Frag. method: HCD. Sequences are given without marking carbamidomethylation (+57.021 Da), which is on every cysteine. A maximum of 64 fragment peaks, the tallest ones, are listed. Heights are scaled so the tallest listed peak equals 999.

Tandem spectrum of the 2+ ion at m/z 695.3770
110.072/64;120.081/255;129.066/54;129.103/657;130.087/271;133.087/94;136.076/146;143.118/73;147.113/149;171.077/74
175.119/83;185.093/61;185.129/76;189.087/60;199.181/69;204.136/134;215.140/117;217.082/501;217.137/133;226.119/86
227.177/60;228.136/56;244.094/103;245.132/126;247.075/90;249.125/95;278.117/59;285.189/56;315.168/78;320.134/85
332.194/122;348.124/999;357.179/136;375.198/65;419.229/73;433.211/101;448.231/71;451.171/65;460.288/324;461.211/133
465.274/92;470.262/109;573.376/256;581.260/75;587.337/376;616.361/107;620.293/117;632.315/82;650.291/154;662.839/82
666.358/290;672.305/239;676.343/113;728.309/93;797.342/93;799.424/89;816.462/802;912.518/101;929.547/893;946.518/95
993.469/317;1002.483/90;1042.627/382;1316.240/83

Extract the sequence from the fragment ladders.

Converting the precursor at m/z 695.3770 (2+) to neutral mass gives 1388.739 Da.

Reading from the C-terminal end, the y series starts at water plus a proton (19.018):
y1 147.113: +128.095 = K
y2 204.136: +57.023 = G
y3 332.194: +128.058 = Q
y4 460.288: +128.094 = K
y5 573.376: +113.088 = L/I
y7 816.462: +243.086 = perhaps D + Q, or E + N, or G + W (order unknown)
y8 929.547: +113.085 = L/I
y9 1042.627: +113.080 = L/I
The whole peptide (MH+) lies 347.12 above the last y ion, matching an unassigned stretch

b ions, from the N-terminus, starting at a proton (1.007):
b2 217.082: +216.075 = perhaps D + T, or E + S (order unknown)
b3 348.124: +131.042 = M
b4 461.211: +113.087 = L/I

Reading, N- to C-terminus: [216.075]MLL[243.086]LKQGK (unresolved stretches are given as masses). L stands for leucine or isoleucine, which have the same mass.

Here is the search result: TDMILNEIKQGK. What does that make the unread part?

216.075 = TD (calculated 216.075)
243.086 = NE (calculated 243.086)
Total: 1388.733 Da calculated, 1388.739 Da from the precursor.

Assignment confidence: confident, 99%
Peak identities: b3 348.124 | y8 929.547 | y7 816.462 | y1-H2O 129.103 | b2 217.082 | y9 1042.627 | y10 2+ 587.337 | y4 460.288 | y1-NH3 130.087 | y5 573.376 | y1 147.113 | internal LNE 357.179 | y2 204.136 | b4 461.211 | internal MI-CO 217.137 | internal MI 245.132 | y3 332.194 | internal ILNE 470.262 | internal NE 244.094 | a4 433.211 | y8-NH3 912.518 | y8 2+ 465.274 | internal DM 247.075 | y7-NH3 799.424 | a3 320.134 | y3-NH3 315.168 | internal IL-CO 199.181 | a2 189.087 | internal IL 227.177 | internal LN 228.136